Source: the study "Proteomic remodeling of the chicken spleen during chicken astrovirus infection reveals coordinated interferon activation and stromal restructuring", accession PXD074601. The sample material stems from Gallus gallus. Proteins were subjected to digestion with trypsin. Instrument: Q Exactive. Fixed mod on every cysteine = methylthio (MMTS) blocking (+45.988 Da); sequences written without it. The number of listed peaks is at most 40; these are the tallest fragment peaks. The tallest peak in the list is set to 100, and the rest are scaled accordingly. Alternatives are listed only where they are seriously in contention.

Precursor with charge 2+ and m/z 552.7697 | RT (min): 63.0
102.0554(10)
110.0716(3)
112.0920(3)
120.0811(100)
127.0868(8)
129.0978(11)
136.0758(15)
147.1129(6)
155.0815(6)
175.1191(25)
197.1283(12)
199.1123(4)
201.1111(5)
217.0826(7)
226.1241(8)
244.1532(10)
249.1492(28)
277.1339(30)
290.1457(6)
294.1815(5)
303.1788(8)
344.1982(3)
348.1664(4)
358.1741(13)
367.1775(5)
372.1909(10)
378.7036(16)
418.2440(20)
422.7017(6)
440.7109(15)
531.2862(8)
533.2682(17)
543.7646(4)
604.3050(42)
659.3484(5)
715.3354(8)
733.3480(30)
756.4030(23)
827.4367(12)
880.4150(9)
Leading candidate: (pyro)-QLFEADKDR - 99%
Mass error: +0.1 ppm
Matched intensity: 59%
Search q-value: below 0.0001
Measured neutral mass: 1103.525 Da
Order not shown by the fragments: Q1-L2
Fragment ions: Imm-E (102.0554); Imm-F (120.0811); y1 (175.1191); a2 (197.1283); y2 (290.1457); a3 (344.1982); y6-H2O++ (358.1741); y6++ (367.1775); b3 (372.1909); y3 (418.2440); y7++ (440.7109); y4 (533.2682); p-H2O++ (543.7646); y5 (604.3050); y6-H2O (715.3354); y6 (733.3480); y7 (880.4150)